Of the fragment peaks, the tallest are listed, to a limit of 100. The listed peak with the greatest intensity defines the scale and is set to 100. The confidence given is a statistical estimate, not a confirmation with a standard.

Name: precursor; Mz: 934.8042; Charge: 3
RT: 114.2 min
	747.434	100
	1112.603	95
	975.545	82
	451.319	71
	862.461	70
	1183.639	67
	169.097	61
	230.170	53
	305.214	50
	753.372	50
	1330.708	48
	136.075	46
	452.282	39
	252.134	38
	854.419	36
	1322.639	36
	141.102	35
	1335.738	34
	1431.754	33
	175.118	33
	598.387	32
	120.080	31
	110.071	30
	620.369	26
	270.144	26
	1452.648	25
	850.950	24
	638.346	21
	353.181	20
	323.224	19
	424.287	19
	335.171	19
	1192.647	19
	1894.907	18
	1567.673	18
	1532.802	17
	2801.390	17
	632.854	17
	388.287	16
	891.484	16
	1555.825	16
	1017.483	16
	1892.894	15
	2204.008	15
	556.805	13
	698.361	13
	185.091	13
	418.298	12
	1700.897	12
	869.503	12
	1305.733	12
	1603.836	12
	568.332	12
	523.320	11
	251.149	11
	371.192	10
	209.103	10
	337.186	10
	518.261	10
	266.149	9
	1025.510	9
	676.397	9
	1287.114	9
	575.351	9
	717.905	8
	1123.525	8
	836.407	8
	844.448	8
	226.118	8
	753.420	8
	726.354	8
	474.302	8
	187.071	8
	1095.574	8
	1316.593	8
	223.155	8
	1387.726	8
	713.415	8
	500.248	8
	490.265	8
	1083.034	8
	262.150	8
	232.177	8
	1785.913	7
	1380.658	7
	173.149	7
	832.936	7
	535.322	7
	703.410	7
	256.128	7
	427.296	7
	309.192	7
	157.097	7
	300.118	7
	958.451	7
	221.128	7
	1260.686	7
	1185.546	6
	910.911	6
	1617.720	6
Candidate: (tmtpro)-FADDTYTESYISTIGVDFK(tmtpro) with a sodium ion in place of a proton (+21.982 Da) (unlocalised) (prob. 90%)
Interpreted peaks: 120.080 (F immonium); 136.075 (Y immonium); 305.214 (intact tag); 424.287 (a1); 451.319 (y1); 452.282 (b1); 523.320 (b2); 598.387 (y2); 638.346 (b3); 753.372 (b4); 836.407 (b5-H2O); 854.419 (b5); 891.484 (y5); 1017.483 (b6); 1025.510 (y15(2+)); 1083.034 (y16(2+)); 1192.647 (y8); 1305.733 (y9); 1316.593 (b9-H2O); 1555.825 (y11); 1785.913 (y13)

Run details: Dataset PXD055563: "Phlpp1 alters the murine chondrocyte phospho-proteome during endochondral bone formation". The biological material was derived from Mus musculus. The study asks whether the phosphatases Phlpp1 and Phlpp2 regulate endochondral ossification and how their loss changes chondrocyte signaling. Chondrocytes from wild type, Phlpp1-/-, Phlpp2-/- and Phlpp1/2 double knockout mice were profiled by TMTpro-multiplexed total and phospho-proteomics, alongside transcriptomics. Proteins were cut into peptides with trypsin. The experiment used Orbitrap Fusion Lumos as its mass spectrometer.